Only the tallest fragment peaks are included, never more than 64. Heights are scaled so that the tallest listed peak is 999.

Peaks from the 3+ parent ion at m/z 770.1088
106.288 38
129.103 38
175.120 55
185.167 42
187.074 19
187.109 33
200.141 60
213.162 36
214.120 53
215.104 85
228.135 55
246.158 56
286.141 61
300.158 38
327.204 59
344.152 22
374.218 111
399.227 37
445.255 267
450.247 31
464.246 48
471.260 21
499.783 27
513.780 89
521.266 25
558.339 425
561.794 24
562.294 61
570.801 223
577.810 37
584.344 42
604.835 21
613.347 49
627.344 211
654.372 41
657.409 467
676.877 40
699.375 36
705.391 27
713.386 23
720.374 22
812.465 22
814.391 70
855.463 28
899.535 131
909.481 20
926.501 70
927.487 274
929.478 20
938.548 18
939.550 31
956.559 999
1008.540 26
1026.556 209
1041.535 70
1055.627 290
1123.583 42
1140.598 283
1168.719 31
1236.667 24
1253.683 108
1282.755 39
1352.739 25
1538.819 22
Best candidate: VDAGKLDDLVNLVGELVIAQAR
Confidence: 0.99
Elemental formula: C101H174N28O33
Error: +10.7 ppm
Intensity explained: 89%
Backbone bonds with an ion: 19 of 21
Peaks accounted for: 956.559 = y9 | 657.409 = y6 | 558.339 = y5 | 1055.627 = y10 | 1140.598 = b11 | 927.487 = b9 | 445.255 = y4 | 570.801 = b11 2+ | 627.344 = b12 2+ | 1026.556 = b10 | 899.535 = y8 | 374.218 = y3 | 1253.683 = b12 | 513.780 = b10 2+ | 215.104 = b2 | 814.391 = b8 | 286.141 = b3 | 562.294 = b11-NH3 2+ | 200.141 = internal NL-CO | 327.204 = internal LVN | 246.158 = y2 | 228.135 = internal NL | 175.120 = y1 | 214.120 = internal VN | 464.246 = b9 2+ | 584.344 = b6 | 185.167 = internal LV-CO | 676.877 = b13 2+ | 1282.755 = y12 | 300.158 = internal GEL | 399.227 = internal LVGE | 699.375 = b7 | 213.162 = internal LV | 187.109 = a2 | 1168.719 = y11 | 705.391 = b14 2+ | 1008.540 = b10-H2O | 1352.739 = b13 | 1236.667 = b12-NH3 | 561.794 = b11-H2O 2+ | 1538.819 = b15 | 471.260 = b5 | 909.481 = b9-H2O | 187.074 = internal DA | 938.548 = y9-H2O

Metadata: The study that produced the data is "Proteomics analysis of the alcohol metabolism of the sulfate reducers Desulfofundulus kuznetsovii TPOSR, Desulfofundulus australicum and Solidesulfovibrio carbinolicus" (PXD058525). The peptides result from digestion with trypsin. The fragmentation method was HCD, and the measurements were made on Orbitrap Exploris 480.